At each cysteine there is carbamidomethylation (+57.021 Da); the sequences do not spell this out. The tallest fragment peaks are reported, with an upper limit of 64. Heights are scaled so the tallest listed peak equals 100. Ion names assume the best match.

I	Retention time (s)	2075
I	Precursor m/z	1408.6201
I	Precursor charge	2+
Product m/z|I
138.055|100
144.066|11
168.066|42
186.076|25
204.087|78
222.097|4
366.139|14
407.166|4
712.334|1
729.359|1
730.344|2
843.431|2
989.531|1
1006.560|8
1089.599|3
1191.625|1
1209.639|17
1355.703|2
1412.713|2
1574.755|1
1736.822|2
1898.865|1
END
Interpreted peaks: none
Ranked matches: no confident match
Precursor neutral mass: 2815.226 Da

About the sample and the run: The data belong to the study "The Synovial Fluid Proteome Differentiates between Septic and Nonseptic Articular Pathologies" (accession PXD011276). Species of origin: Equus caballus. Conditions of this sample: material: synovial fluid; health: osteochondrosis; extract: ProteoMiner low-abundance protein enrichment, on-bead tryptic digest. For digestion, trypsin was used. Data were collected on Q Exactive.